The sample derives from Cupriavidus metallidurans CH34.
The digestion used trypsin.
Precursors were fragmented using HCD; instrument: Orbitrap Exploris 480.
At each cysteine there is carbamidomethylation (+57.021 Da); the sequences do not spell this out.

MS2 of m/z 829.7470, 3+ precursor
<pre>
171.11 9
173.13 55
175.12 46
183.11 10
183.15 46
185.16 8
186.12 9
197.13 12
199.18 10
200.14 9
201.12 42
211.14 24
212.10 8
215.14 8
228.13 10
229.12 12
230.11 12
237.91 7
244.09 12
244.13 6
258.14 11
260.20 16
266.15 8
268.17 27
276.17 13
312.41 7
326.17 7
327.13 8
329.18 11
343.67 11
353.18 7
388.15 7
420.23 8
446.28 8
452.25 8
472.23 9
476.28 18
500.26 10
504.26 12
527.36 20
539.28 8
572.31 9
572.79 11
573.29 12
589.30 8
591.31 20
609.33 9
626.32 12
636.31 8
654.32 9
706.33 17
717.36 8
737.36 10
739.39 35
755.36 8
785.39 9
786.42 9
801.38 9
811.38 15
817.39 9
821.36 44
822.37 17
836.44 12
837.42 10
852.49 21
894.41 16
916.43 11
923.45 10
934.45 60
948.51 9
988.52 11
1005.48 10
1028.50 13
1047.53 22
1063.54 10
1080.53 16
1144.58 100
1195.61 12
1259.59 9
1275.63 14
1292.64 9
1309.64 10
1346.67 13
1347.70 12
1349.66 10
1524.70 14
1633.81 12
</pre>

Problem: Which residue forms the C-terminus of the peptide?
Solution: Arginine, R.

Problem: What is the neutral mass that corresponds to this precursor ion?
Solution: 2486.219 Da, found by subtracting 1.00728 from the m/z and multiplying the difference by 3.

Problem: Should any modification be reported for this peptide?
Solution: No reportable modification.

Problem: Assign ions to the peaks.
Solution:
171.11	AV internal
173.13	a2
175.12	y1
183.11	b2-H2O
183.15	PL-CO internal
186.12	y3-H2O²⁺
197.13	TL-H2O internal
201.12	b2
211.14	PL internal
215.14	TL internal
229.12	ID internal
258.14	AVS internal
268.17	PAV internal
353.18	PSPA internal
452.25	PSPAV internal
476.28	y4
539.28	PSPAVS internal
572.79	y10²⁺
573.29	y5-H2O
591.31	y5
706.33	y6
737.36	b8-H2O
755.36	b8
821.36	y7
916.43	y8-H2O
923.45	b10-H2O
934.45	y8
1028.50	b11
1047.53	y9
1144.58	y10
1275.63	y11
1346.67	y12
1633.81	y15

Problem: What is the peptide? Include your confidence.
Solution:
- SIDSPSPAVSSLAMPLLDDDSTLR: near certain

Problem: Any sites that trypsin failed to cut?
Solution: Missed sites: 0.

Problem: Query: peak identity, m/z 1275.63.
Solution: The ion observed at m/z 1275.63 is y11. It represents the last 11 residues (MPLLDDDSTLR), charge 1+.

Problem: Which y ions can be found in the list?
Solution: y1, y4, y5, y6, y7, y8, y9, y10, y11, y12 and y15.

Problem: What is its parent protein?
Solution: Regulatory protein, IclR family (Rmet_0337, Q1LRK3), residues 198 to 221.